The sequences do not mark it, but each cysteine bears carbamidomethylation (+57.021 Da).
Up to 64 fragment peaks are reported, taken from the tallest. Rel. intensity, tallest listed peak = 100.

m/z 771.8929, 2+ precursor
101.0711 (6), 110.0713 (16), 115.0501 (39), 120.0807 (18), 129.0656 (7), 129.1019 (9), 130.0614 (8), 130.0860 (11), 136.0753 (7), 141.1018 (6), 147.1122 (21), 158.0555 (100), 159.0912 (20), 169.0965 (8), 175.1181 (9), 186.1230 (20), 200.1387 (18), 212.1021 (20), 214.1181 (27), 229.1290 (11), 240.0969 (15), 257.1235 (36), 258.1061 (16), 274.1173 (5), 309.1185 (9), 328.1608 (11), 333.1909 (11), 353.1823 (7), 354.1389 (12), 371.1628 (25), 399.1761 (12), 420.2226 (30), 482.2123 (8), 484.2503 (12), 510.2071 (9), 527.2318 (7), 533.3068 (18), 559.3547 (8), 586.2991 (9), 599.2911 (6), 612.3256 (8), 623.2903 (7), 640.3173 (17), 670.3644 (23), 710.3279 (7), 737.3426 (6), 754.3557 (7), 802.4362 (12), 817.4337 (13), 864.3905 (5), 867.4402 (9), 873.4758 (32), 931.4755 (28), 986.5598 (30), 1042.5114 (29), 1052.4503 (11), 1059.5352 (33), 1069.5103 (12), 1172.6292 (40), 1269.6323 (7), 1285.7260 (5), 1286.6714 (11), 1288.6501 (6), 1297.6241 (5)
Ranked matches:
- [Carbamyl]-NVNIQNFHISWK (highly likely, 85%)
- anything else (less likely, 15%)
Formula: C70H103N21O19
Precursor mass error: -1.7 ppm
Backbone bonds with an ion: 11 of 11
Order not shown by the fragments: none
Annotation:
m/z 147.1122: y1
m/z 333.1909: y2
m/z 420.2226: y3
m/z 533.3068: y4
m/z 670.3644: y5
m/z 817.4337: y6
m/z 931.4755: y7
m/z 1059.5352: y8
m/z 1286.6714: y10
m/z 158.0555: b1
m/z 257.1235: b2
m/z 371.1628: b3
m/z 484.2503: b4
m/z 129.1019: y1-H2O
m/z 130.0860: y1-NH3
m/z 1042.5114: y8-NH3
m/z 1269.6323: y10-NH3
m/z 240.0969: b2-NH3
m/z 354.1389: b3-NH3
m/z 130.0614: a1
m/z 229.1290: a2
m/z 186.1230: VN-CO internal
m/z 214.1181: VN internal
m/z 274.1173: SW internal
m/z 399.1761: NFH internal
m/z 527.2318: QNFH internal
m/z 101.0711: imm. Q
m/z 110.0713: imm. H
m/z 120.0807: imm. F
m/z 159.0912: imm. W

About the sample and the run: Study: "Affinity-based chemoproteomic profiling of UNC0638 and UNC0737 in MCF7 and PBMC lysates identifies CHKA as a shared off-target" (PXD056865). The material is from Homo sapiens. Recorded for this sample: strain: peripheral blood mononuclear cells; material: whole cell lysate; extract: affinity pull-down on immobilised UNC0965 (biotinylated UNC0638). Digestion of the proteins employed trypsin. Instrument: Q Exactive. Charge deconvolution was applied to those fragments whose charge was readable.